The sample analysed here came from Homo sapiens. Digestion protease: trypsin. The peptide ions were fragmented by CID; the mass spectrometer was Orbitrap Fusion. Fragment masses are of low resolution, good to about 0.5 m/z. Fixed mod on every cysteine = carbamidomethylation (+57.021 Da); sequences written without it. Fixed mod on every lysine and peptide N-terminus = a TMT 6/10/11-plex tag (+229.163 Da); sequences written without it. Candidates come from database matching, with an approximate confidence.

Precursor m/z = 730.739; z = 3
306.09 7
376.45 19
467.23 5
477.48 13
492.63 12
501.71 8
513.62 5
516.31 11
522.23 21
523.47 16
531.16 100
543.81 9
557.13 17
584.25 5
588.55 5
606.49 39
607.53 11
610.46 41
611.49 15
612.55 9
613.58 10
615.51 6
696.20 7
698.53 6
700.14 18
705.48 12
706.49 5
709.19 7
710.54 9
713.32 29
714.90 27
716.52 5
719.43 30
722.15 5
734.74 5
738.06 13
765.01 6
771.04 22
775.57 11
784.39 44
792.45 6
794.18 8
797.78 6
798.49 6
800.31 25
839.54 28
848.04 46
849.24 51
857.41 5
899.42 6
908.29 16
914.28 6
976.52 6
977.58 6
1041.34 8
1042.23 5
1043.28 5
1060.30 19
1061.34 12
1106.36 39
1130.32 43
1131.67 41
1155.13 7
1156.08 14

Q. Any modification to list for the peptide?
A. No, none to report.

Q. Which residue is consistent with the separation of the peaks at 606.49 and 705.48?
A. Observed difference: 98.99. Matching residue: valine (V). Residue mass: 99.07.

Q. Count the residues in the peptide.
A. Number of residues: 17.

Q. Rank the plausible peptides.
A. SLLGLSNSEPNGSVETK
Estimated confidence: near certain
Next best: none found

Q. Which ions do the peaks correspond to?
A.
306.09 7 ?
376.45 19 ?
467.23 5 ?
477.48 13 ?
492.63 12 ?
501.71 8 b8 2+
513.62 5 ?
516.31 11 ?
522.23 21 ?
523.47 16 ?
531.16 100 y8 2+
543.81 9 ?
557.13 17 ?
584.25 5 ?
588.55 5 ?
606.49 39 y3
607.53 11 y3 iso1
610.46 41 ?
611.49 15 ?
612.55 9 ?
613.58 10 ?
615.51 6 ?
696.20 7 ?
698.53 6 ?
700.14 18 b12 2+
705.48 12 y4
706.49 5 y4 iso1
709.19 7 ?
710.54 9 ?
713.32 29 b5
714.90 27 ?
716.52 5 ?
719.43 30 ?
722.15 5 ?
734.74 5 ?
738.06 13 ?
765.01 6 ?
771.04 22 ?
775.57 11 ?
784.39 44 ?
792.45 6 y5
794.18 8 ?
797.78 6 ?
798.49 6 ?
800.31 25 b6
839.54 28 ?
848.04 46 ?
849.24 51 y6
857.41 5 b15 2+
899.42 6 ?
908.29 16 b16 2+
914.28 6 b7
976.52 6 ?
977.58 6 ?
1041.34 8 ?
1042.23 5 ?
1043.28 5 ?
1060.30 19 y8
1061.34 12 y8 iso1
1106.36 39 ?
1130.32 43 b9
1131.67 41 ?
1155.13 7 ?
1156.08 14 ?

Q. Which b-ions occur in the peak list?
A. b5, b6, b7, b8, b9, b12, b15 and b16.

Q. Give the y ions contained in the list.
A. y3, y4, y5, y6 and y8.

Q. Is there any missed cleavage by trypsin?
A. Count: 0.

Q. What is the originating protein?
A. Striatin-3 (STRN3, Q13033), residues 202 to 218.